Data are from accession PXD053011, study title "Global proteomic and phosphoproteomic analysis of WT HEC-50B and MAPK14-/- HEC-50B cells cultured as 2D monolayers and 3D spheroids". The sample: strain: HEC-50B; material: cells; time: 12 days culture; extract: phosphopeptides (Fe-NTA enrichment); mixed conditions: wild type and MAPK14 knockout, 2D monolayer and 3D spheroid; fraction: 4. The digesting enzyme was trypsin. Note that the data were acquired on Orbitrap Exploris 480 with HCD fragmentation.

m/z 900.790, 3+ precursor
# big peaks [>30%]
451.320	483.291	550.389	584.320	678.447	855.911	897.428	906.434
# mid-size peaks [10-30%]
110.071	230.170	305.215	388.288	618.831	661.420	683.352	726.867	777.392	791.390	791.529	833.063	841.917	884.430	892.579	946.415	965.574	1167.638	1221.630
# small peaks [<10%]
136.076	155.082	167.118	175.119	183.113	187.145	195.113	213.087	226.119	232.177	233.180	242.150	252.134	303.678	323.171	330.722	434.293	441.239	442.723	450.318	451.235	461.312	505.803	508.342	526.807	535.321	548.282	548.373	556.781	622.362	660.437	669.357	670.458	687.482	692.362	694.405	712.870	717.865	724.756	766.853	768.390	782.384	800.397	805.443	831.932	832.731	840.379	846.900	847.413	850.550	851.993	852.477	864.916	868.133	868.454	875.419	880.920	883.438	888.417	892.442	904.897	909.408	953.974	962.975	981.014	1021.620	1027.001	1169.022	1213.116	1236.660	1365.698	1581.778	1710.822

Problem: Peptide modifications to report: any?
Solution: Yes. On the peptide: a TMTpro tag on the N-terminus, phosphorylation on S8 and a TMTpro tag on K17.

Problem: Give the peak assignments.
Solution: y1 = 451.320, y2 = 550.389, y3 = 678.447, y4 = 791.529, y5 = 892.579, y6 = 1021.620, b1 = 461.312, b3 = 687.482, b4 = 850.550, b5 = 965.574, b5^2 = 483.291, b6^2 = 526.807, b7 = 1167.638, b7^2 = 584.320, b11^2 = 840.379, b12^2 = 904.897, y1-17 = 434.293, y3-18 = 660.437, y3-17 = 661.420, b3-17 = 670.458, b8-98 = 1236.660, b8-98^2 = 618.831, b9-98 = 1365.698, b9-98^2 = 683.352, b10-98^2 = 726.867, b10-18^2 = 766.853, b11-98 = 1581.778, b11-98^2 = 791.390, b12-98 = 1710.822, b12-98^2 = 855.911, b13-98^2 = 906.434, b13-18^2 = 946.415, b14-98^2 = 962.975, b15-98^2 = 1027.001, prec-98^3 = 868.133, internal-LQ = 242.150, Imm-Y = 136.076, cleaved tag = 305.215

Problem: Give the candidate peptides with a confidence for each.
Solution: [+304.2071]-RIIYDSDS[+79.9663]ESEETLQVK[+304.2071]
Certainty: 0.99